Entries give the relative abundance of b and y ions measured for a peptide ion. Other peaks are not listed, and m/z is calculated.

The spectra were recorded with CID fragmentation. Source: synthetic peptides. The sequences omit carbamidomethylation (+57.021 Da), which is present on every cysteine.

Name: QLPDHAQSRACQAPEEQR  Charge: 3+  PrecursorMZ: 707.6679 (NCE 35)
242.15	1 "b2"
281.14	1 "y4^2+"
303.18	10 "y2"
329.66	1 "y5^2+"
339.20	1 "b3"
365.18	1 "y6^2+"
429.21	1 "y7^2+"
432.22	3 "y3"
439.21	1 "b8^2+"
544.74	1 "y9^2+"
552.78	1 "b10^2+"
561.26	1 "y4"
591.29	1 "b5"
622.79	2 "y10^2+"
632.80	1 "b11^2+"
658.32	7 "y5"
662.33	1 "b6"
666.31	5 "y11^2+"
696.83	8 "b12^2+"
729.35	2 "y6"
730.34	9 "y12^2+"
732.34	1 "b13^2+"
765.86	16 "y13^2+"
780.87	1 "b14^2+"
790.38	1 "b7"
834.39	32 "y14^2+"
845.39	1 "b15^2+"
857.41	1 "y7"
891.90	4 "y15^2+"
909.91	3 "b16^2+"
940.43	100 "y16^2+"
996.97	1 "y17^2+"
1017.44	1 "y8"
1033.52	1 "b9"
1088.48	1 "y9"
1104.55	1 "b10"
1331.61	1 "y11"

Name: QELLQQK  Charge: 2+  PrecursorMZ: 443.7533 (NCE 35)
147.11	4 "y1"
258.11	20 "b2"
275.17	25 "y2"
315.20	26 "y5^2+"
371.19	6 "b3"
379.72	1 "y6^2+"
403.23	100 "y3"
484.28	4 "b4"
516.31	61 "y4"
612.34	3 "b5"
629.40	34 "y5"
740.39	3 "b6"
758.44	46 "y6"

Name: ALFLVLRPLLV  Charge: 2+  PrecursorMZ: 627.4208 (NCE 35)
185.13	2 "b2"
231.17	9 "y2"
299.21	2 "y5^2+"
332.20	4 "b3"
344.25	1 "y3"
405.28	2 "y7^2+"
441.31	50 "y4"
445.28	15 "b4"
512.34	9 "b9^2+"
535.36	13 "y9^2+"
544.35	23 "b5"
568.88	100 "b10^2+"
597.41	35 "y5"
657.43	15 "b6"
710.49	15 "y6"
809.56	4 "y7"
813.53	60 "b7"
910.59	3 "b8"
922.64	1 "y8"
1023.67	12 "b9"
1069.71	4 "y9"
1136.76	6 "b10"

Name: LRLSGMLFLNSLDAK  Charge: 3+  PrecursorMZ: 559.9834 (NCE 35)
167.09	1 "y3^2+"
192.14	1 "b3^2+"
218.15	8 "y2"
264.17	1 "b5^2+"
267.15	1 "y5^2+"
270.19	1 "b2"
324.17	2 "y6^2+"
329.69	3 "b6^2+"
333.18	16 "y3"
380.71	15 "y7^2+"
383.28	1 "b3"
386.23	14 "b7^2+"
446.26	37 "y4"
454.25	39 "y8^2+"
459.77	73 "b8^2+"
470.31	2 "b4"
510.79	6 "y9^2+"
516.31	100 "b9^2+"
527.33	3 "b5"
533.29	20 "y5"
573.33	10 "b10^2+"
576.31	1 "y10^2+"
604.82	1 "y11^2+"
616.84	15 "b11^2+"
647.34	70 "y6"
648.34	23 "y12^2+"
658.37	17 "b6"
673.39	16 "b12^2+"
704.88	1 "y13^2+"
730.90	21 "b13^2+"
760.42	37 "y7"
766.42	10 "b14^2+"
771.45	28 "b7"
782.93	2 "y14^2+"
907.49	17 "y8"
918.52	24 "b8"
1020.57	1 "y9"
1031.61	2 "b9"

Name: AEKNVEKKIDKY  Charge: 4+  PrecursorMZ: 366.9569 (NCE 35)
165.09	2 "b3^2+"
182.08	6 "y1"
201.09	10 "b2"
222.12	1 "b4^2+"
222.80	1 "y5^3+"
265.50	4 "y6^3+"
267.15	1 "b7^3+"
269.65	5 "y4^2+"
271.65	1 "b5^2+"
308.51	1 "y7^3+"
310.18	6 "y2"
329.18	3 "b3"
333.69	5 "y5^2+"
336.17	3 "b6^2+"
341.53	13 "y8^3+"
347.54	6 "b9^3+"
385.88	2 "b10^3+"
397.74	26 "y6^2+"
400.22	1 "b7^2+"
422.25	100 "y10^3+"
425.20	7 "y3"
428.58	32 "b11^3+"
443.22	6 "b4"
462.26	9 "y7^2+"
464.27	5 "b8^2+"
465.26	43 "y11^3+"
511.80	5 "y8^2+"
520.81	1 "b9^2+"
538.29	5 "y4"
542.29	8 "b5"
568.82	11 "y9^2+"
578.32	4 "b10^2+"
632.87	1 "y10^2+"
666.38	2 "y5"
671.34	1 "b6"
799.43	1 "b7"
923.52	1 "y7"